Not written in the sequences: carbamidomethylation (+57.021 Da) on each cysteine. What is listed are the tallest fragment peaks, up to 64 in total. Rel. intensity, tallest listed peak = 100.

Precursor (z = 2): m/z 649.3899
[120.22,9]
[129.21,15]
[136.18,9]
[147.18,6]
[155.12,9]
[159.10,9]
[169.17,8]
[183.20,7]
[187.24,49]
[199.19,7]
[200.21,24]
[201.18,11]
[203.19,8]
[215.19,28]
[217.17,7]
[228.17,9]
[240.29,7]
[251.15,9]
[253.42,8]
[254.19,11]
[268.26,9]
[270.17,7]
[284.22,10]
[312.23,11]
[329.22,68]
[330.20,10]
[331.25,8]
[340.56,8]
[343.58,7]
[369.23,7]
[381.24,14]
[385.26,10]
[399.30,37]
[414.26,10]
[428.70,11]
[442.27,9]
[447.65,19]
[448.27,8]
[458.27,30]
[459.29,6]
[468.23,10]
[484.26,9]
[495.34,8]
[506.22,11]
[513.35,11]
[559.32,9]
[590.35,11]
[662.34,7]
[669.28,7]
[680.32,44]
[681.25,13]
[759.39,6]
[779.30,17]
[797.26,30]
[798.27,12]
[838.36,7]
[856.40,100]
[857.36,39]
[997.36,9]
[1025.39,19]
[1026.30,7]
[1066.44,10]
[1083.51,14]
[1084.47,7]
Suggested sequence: TINIPTVTPTLK
Posterior probability: 99%
Modifications: none; Mass error: -0.0 ppm; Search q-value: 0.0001; Protein: Precursor RNA processing 3, isoform A (Prp3, Q9VW52); Protein positions: 184-195; Measured neutral mass: 1296.765 Da
Fragment ions: 129.21 = y1-H2O, 147.18 = y1, 187.24 = a2, 215.19 = b2, 312.23 = b3-NH3, 329.22 = b3, 414.26 = a4, 428.70 = y8++, 442.27 = b4, 458.27 = y4, 459.29 = y4 isotope, 559.32 = y5, 759.39 = y7, 838.36 = y8-H2O, 856.40 = y8, 857.36 = y8 isotope, 1083.51 = y10, 1084.47 = y10 isotope

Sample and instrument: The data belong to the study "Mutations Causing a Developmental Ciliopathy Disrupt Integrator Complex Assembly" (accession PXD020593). Organisms in this study: Drosophila melanogaster and Homo sapiens. Sample details: strain: S2. Protein cleavage by trypsin. Note that the instrument was Orbitrap Fusion. Expect fragment mass errors of up to 0.5 m/z.